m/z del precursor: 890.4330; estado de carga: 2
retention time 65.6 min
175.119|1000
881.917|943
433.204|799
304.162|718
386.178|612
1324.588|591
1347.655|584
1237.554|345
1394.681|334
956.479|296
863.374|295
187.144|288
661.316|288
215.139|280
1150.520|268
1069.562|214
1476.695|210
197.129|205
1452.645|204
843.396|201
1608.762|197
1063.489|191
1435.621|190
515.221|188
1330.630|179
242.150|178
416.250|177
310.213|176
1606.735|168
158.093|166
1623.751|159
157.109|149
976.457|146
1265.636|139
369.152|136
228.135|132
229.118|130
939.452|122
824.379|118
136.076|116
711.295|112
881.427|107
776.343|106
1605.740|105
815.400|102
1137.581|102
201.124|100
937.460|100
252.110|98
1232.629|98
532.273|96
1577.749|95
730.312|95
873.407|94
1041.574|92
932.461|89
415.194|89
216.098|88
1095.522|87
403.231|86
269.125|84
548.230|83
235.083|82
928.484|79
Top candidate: RNDEQSLLLYDEER
Estimated probability: 0.99
Error: +4.5 ppm
Bonds covered: 12 of 13
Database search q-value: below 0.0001
Neutral mass: 1778.851 Da
Annotation:
175.119|1000 [y1]
881.917|943 [precursor-NH3++]
433.204|799 [y3]
304.162|718 [y2]
386.178|612 [b3]
1324.588|591 [none]
1347.655|584 [b11]
1237.554|345 [none]
1394.681|334 [y11]
956.479|296 [b8]
863.374|295 [none]
187.144|288 [none]
661.316|288 [none]
215.139|280 [none]
1150.520|268 [none]
1069.562|214 [b9]
1476.695|210 [b12]
197.129|205 [none]
1452.645|204 [none]
843.396|201 [b7]
1608.762|197 [none]
1063.489|191 [none]
1435.621|190 [none]
515.221|188 [b4]
1330.630|179 [b11-NH3]
242.150|178 [none]
416.250|177 [none]
310.213|176 [none]
1606.735|168 [y13-NH3]
158.093|166 [y1-NH3]
1623.751|159 [y13]
157.109|149 [y1-H2O]
976.457|146 [none]
1265.636|139 [y10]
369.152|136 [b3-NH3]
228.135|132 [none]
229.118|130 [none]
939.452|122 [b8-NH3]
824.379|118 [y6]
136.076|116 [imm(Y)]
711.295|112 [y5]
881.427|107 [precursor-H2O++]
776.343|106 [none]
1605.740|105 [b13]
815.400|102 [a7]
1137.581|102 [y9]
201.124|100 [int(SL)]
937.460|100 [y7]
252.110|98 [none]
1232.629|98 [b10]
532.273|96 [none]
1577.749|95 [a13]
730.312|95 [b6]
873.407|94 [none]
1041.574|92 [a9]
932.461|89 [none]
415.194|89 [y3-H2O]
216.098|88 [int(QS)]
1095.522|87 [none]
403.231|86 [none]
269.125|84 [none]
548.230|83 [y4]
235.083|82 [none]
928.484|79 [a8]
Likely co-fragmented peptide: ITIQSSSSLSDEEIDR [z=2] - 215.139 -> b2 | 403.231 -> y3 | 532.273 -> y4 | 661.316 -> y5 | 776.343 -> y6 | 863.374 -> y7 | 976.457 -> y8 | 1063.489 -> y9 | 1150.520 -> y10 | 1237.554 -> y11 | 1324.588 -> y12 | 1452.645 -> y13

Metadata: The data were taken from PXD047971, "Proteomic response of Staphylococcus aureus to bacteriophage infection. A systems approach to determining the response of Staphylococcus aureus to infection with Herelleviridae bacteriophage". Sampled organism(s): Staphylococcus aureus. Experimental condition: strain: SA191REV (sequence type 239); material: cells; medium: LB. Cleavage enzyme: trypsin. Run on Q Exactive HF.